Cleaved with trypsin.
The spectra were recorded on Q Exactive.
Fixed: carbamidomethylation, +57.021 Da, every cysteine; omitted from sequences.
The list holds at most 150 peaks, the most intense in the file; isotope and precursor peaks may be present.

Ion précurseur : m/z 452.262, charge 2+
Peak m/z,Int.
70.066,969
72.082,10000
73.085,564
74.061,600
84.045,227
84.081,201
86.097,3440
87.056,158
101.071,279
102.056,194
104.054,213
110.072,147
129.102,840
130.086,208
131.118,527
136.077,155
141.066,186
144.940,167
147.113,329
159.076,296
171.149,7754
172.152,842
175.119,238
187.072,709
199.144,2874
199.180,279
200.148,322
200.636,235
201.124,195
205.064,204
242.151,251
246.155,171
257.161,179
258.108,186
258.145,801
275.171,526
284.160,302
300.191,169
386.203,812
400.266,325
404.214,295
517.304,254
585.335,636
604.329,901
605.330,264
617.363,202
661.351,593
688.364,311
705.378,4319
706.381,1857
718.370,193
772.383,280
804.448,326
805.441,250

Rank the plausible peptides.
VVTSIEQK
Estimated confidence: almost certain

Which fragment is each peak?
72.082: immonium V, 73.085: immonium V 13C, 74.061: immonium T, 84.045: immonium E-H2O, 84.081: immonium K-NH3, 86.097: immonium L/I, 101.071: immonium Q, 102.056: immonium E, 129.102: y1-H2O, 130.086: y1-NH3, 147.113: y1, 171.149: a2, 172.152: a2 13C, 199.144: b2, 200.148: b2 13C, 201.124: internal-VT, 257.161: y2-H2O, 258.108: internal-EQ, 258.145: y2-NH3, 275.171: y2, 300.191: b3, 386.203: y3-H2O, 404.214: y3, 517.304: y4, 604.329: y5, 605.330: y5 13C, 705.378: y6, 706.381: y6 13C, 804.448: y7

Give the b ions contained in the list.
b2 and b3.

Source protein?
14-3-3-like protein (PHATRDRAFT_5651, B7G5Y2, Phaeodactylum tricornutum), residues 61 to 68; the same sequence is also encoded elsewhere (other genes: 3).

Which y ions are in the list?
y1, y2, y3, y4, y5, y6 and y7.

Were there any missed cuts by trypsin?
No, none.